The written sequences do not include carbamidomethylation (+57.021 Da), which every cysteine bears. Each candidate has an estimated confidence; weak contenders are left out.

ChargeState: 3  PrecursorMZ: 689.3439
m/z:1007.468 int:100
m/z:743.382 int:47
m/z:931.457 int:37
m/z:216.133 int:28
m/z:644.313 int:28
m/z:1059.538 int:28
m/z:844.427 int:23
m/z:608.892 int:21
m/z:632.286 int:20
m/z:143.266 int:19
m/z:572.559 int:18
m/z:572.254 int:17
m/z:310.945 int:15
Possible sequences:
1) RVDCIVTSKPLDEEYNK (confidence 0.90)
Modifications: only the fixed ones; Chemical formula: C88H144N24O31S; Calculated monoisotopic mass: 2065.0150 Da; Precursor error: -2.5 ppm; Intensity explained: 66%; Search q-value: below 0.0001; Protein: IolR (BATR1942_17895, A0ABM5M347); Location: 223-239; Protein's organism: Bacillus atrophaeus; Observed mass: 2065.010 Da; Order not shown by the fragments: R1-I5, P10-K17
Fragment matches:
m/z:1007.468 int:100 label:y_8
m/z:743.382 int:47 label:b_6
m/z:931.457 int:37 label:b_8
m/z:216.133 int:28 label:int(SK)
m/z:644.313 int:28 label:b_5
m/z:1059.538 int:28 label:unassigned
m/z:844.427 int:23 label:b_7
m/z:608.892 int:21 label:unassigned
m/z:632.286 int:20 label:unassigned
m/z:143.266 int:19 label:unassigned
m/z:572.559 int:18 label:unassigned
m/z:572.254 int:17 label:unassigned
m/z:310.945 int:15 label:unassigned

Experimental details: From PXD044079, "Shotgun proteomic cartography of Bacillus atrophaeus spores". The sample was prepared from Bacillus atrophaeus ATCC 9372. Sample conditions: strain: ATCC 9372; material: spores; extract: SDS-PAGE single band, trypsin digest. The peptides come from proteins digested with trypsin. Tandem mass spectra were obtained on Q Exactive HF.